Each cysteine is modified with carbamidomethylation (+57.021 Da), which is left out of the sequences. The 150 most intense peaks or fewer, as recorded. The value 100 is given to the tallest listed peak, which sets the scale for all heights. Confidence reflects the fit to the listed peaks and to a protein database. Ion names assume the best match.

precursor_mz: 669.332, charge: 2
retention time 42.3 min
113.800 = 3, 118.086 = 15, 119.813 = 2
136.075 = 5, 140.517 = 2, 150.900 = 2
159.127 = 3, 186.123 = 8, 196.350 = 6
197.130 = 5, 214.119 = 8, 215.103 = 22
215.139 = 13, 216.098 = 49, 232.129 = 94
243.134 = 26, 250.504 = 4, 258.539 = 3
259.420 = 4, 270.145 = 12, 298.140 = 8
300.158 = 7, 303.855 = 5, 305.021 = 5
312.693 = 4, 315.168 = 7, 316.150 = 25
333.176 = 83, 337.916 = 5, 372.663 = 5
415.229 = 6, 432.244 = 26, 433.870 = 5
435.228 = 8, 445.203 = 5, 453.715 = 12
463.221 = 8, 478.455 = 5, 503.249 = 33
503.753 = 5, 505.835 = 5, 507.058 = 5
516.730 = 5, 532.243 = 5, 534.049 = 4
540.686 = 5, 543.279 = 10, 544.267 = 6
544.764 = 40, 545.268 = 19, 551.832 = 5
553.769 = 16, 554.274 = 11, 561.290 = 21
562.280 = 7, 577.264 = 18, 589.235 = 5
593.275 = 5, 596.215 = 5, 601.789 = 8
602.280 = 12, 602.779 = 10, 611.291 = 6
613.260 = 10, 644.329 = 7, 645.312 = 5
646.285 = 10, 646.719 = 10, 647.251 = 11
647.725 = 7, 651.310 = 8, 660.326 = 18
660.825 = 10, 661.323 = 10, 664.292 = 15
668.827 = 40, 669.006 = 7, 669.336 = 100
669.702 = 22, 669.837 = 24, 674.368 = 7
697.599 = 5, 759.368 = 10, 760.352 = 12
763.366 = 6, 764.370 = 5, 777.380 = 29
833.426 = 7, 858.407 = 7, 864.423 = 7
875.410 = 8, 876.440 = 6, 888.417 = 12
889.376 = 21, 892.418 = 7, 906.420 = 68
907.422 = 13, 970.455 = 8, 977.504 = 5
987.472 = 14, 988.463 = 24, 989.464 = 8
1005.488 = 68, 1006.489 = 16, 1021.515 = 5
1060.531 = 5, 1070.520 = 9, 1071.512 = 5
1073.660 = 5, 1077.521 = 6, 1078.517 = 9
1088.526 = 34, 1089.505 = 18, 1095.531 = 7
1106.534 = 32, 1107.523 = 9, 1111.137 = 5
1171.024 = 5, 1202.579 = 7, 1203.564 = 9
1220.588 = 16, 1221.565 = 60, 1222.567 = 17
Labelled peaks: 669.336 prec^2; 232.129 y2; 333.176 y3; 1005.488 b9; 906.420 b8; 216.098 int. TN; 1088.526 b10-H2O; 1106.534 b10; 777.380 b7; 243.134 b2; 432.244 y4; 316.150 y3-NH3; 988.463 b9-NH3; 669.837 prec^2 M+1; 215.103 y2-NH3; 561.290 y5; 660.326 prec-H2O^2; 1089.505 b10-NH3; 577.264 b5; 1220.588 b11; 1006.489 b9 M+1; 664.292 b6; 118.086 y1; 987.472 b9-H2O; 215.139 a2; 907.422 b8 M+1; 888.417 b8-H2O; 760.352 b7-NH3; 660.825 prec-H2O^2 M+1; 759.368 b7-H2O; 646.285 b6-H2O; 543.279 y5-H2O; 661.323 prec-H2O^2 M+2; 989.464 b9-NH3 M+1; 463.221 b4; 214.119 y2-H2O; 1202.579 b11-H2O; 300.158 b3; 315.168 y3-H2O; 674.368 y6; 1095.531 y10; 544.267 y5-NH3; 1077.521 y10-H2O; 136.075 immonium Y; 445.203 b4-H2O
Rank 1: LEGYNSLEVTNV
Posterior probability: 99%
Other contenders: -
Order taken from the database: L1-E2

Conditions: Conditions of this sample: run type: standard. Tandem mass spectra were obtained by HCD. Sample: chemically synthesised peptides.